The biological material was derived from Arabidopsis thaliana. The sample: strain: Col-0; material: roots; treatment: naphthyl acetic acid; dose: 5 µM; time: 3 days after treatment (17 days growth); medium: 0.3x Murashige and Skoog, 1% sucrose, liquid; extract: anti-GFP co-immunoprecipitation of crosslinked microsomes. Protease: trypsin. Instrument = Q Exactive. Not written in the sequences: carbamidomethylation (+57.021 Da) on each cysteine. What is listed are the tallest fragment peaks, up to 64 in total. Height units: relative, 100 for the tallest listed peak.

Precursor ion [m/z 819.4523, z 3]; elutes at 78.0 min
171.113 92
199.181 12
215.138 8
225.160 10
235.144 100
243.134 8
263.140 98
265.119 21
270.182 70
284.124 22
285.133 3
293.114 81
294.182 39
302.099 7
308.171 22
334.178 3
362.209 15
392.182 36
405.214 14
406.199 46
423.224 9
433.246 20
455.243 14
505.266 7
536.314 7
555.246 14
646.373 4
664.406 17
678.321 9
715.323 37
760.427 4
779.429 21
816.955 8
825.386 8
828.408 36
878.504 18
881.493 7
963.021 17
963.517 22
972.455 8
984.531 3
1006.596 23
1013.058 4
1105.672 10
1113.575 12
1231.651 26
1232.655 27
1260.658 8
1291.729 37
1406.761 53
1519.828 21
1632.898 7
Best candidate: AVVYVYELIDGEVKVDKIEFK (confidence 99%)
Chemical formula: C116H182N24O34
Monoisotopic mass: 2455.3250 Da
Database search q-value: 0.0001
Observed mass: 2455.335 Da
Residues whose order the peaks leave open: A1-V2, G11-E12, F20-K21
Ions assigned: 171.113 = b2 | 215.138 = int EL-CO | 235.144 = int VY-CO | 243.134 = int EL | 263.140 = int VY | 265.119 = int YE-CO | 270.182 = b3 | 293.114 = int YE | 294.182 = y2 | 302.099 = int DGE | 362.209 = int VVY | 392.182 = int VYE | 405.214 = y3-H2O | 406.199 = y3-NH3 | 423.224 = y3 | 433.246 = b4 | 505.266 = int VYEL | 536.314 = y4 | 555.246 = int YVYE | 646.373 = y11²⁺ | 664.406 = y5 | 760.427 = y13²⁺ | 779.429 = y6 | 816.955 = y14²⁺ | 878.504 = y7 | 881.493 = y15²⁺ | 963.021 = y16²⁺ | 963.517 = y16²⁺ 13C | 1006.596 = y8 | 1105.672 = y9 | 1291.729 = y11 | 1406.761 = y12 | 1519.828 = y13 | 1632.898 = y14